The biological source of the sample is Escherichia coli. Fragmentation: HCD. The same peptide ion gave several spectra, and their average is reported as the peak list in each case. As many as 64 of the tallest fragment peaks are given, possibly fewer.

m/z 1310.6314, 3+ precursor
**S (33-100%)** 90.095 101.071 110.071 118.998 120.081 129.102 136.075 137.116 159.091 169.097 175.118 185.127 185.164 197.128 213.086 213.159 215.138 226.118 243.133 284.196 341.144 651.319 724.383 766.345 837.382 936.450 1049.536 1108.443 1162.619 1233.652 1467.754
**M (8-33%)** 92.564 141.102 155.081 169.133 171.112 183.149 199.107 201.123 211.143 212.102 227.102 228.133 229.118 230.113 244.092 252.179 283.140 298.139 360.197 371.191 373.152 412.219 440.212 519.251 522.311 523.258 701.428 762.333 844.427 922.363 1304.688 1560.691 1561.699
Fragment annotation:
175.118  y1 +R
360.197  y3 +GQ
523.258  y4 +Y
651.319  y5 +Q
766.345  y6 +D
837.382  y7 +A
936.450  y8 +V
1049.536  y9 +L
1162.619  y10 +L
1233.652  y11 +A
1304.688  y12 +A
1467.754  y13 +Y
213.159  b2 +IV
284.196  b3 +A
185.164  a2
212.102  internal PGG
230.113  internal GAT
283.140  internal PGGA
341.144  internal PDQ
371.191  internal VAEA
440.212  internal PDQV
101.071  immonium Q
110.071  immonium H
136.075  immonium Y
Sequences that fit:
- IVAEAACAEGETIHNMPGGATPDQVYAALLVADQYGQR, probability 90%
Modified residues: none | Calculated mass: 3928.8724 Da | Share of listed intensity explained: 47% | Order not fixed by the main ion series: I1-V2, E4-V25, G36-Q37